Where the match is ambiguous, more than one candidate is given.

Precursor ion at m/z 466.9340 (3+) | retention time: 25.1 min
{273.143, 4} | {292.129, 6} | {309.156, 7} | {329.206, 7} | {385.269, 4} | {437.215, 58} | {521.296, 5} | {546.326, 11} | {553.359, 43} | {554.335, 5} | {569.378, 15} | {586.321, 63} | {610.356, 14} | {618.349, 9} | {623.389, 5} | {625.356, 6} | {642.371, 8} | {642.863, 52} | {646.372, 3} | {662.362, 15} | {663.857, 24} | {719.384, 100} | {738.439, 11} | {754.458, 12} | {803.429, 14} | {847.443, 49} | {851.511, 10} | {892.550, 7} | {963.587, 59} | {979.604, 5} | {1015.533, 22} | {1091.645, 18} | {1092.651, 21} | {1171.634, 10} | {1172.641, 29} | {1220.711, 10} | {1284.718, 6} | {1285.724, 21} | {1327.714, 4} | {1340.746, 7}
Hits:
1) YQQKPGQAPRLL | confident
Elemental formula: C63H103N19O17
Calculated mass: 1397.7779 Da
Precursor mass error: +1.6 ppm
Intensity explained: 80%
Bond coverage: 10 of 11
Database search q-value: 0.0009
Annotation: 719.38 is c6, 586.32 is c10++, 963.59 is z9, 437.22 is c3, 642.86 is c11++, 847.44 is c7, 553.36 is z5, 1015.53 is c9, 1092.65 is z10+H, 1091.65 is z10, 569.38 is y5, 662.36 is c5, 610.36 is z11++, 754.46 is y7, 738.44 is z7, 546.33 is z10++, 1220.71 is z11+H, 851.51 is y8, 1171.63 is c10, 309.16 is c2, 292.13 is b2, 1284.72 is c11, 554.34 is y10++, 979.60 is y9, 385.27 is z3

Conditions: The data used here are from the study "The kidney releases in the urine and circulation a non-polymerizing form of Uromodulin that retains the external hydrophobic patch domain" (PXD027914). Organism(s): Homo sapiens. Recorded for this sample: method: Orbitrap Fusion Lumos, chymotrypsin digest, EThcD. Proteins were subjected to digestion with chymotrypsin. The spectra were recorded with EThcD fragmentation.